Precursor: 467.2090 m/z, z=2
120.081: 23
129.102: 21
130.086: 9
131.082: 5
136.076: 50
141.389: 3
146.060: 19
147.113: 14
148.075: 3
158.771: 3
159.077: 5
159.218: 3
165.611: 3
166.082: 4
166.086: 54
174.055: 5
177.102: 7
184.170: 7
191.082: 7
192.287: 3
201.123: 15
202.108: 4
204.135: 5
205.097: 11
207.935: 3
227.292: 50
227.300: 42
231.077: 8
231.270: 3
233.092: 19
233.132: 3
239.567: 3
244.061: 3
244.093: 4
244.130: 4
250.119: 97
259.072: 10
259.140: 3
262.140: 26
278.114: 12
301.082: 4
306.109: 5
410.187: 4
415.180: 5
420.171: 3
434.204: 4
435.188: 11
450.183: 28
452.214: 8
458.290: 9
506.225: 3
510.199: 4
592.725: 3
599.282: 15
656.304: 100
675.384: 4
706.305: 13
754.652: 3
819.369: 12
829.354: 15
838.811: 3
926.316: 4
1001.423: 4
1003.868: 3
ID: NYGFW(+3.99)DK [probable]
Modifications: oxidation to kynurenine on W5; Calculated monoisotopic mass: 932.4028 Da; Precursor mass error: +0.7 ppm; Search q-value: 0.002; Taxon: Homo sapiens; Precursor neutral mass: 932.403 Da
Identified fragments: 656.304 y5, 250.119 a2, 136.076 imm Y, 262.140 y2, 120.081 imm F, 129.102 y1-18, 599.282 y4, 147.113 y1, 278.114 b2, 819.369 y6, 205.097 internal GF, 435.188 y3-17, 130.086 y1-17, 452.214 y3, 177.102 internal GF-28, 306.109 internal W(+3.99)D, 510.199 internal GFW(+3.99)D, 434.204 y3-18, 410.187 y6^2, 244.130 y2-18

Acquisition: The sample was sourced from Homo sapiens. Tissue was pulverised and extracted in RIPA buffer. EVs were isolated by collagenase digestion, size exclusion chromatography and density gradient ultracentrifugation. Digestion used the PreOmics iST kit (Lys-C/trypsin). Label-free LC-MS/MS was run on an Orbitrap Exploris 480. For digestion, trypsin was used. Fragmentation: HCD; instrument: Orbitrap Exploris 480.